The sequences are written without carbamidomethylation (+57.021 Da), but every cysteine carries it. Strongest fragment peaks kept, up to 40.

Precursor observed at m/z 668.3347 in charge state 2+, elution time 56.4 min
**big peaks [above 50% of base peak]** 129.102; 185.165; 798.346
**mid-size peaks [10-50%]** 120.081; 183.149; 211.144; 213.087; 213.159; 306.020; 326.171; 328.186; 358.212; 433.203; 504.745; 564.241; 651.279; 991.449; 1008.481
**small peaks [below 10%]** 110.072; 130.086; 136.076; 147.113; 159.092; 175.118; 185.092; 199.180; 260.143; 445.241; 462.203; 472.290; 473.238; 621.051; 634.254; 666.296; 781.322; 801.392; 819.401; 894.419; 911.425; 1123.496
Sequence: LVDPLFSMKDGN, probability 0.99
Molecular formula: C59H94N14O19S
Calculated mass: 1334.6540 Da
Explained intensity: 81%
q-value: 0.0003
Protein's organism: Homo sapiens
Precursor neutral mass: 1334.655 Da
Stretches of unproven order: L1-V2, K9-N12
Fragment annotation: imm. F (120.081); internal PL-CO (183.149); internal DP-CO (185.092); a2 (185.165); internal PL (211.144); internal DP (213.087); b2 (213.159); internal MK (260.143); internal DPL (326.171); b3 (328.186); internal PLF (358.212); y4 (433.203); internal PLFS (445.241); internal SMKD (462.203); internal DPLF (473.238); y9++ (504.745); y5 (564.241); y6-NH3 (634.254); y6 (651.279); y7-NH3 (781.322); y7 (798.346); y8 (911.425); y9-NH3 (991.449); y9 (1008.481); y10 (1123.496)

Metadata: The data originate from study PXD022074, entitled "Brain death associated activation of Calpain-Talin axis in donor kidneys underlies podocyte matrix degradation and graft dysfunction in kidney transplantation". The sample derives from Homo sapiens. Recorded for this sample: run type: fraction series; material: kidney cortex biopsy, pooled; fraction: gel slice 18. Digested with trypsin. The spectra were recorded on Q Exactive HF.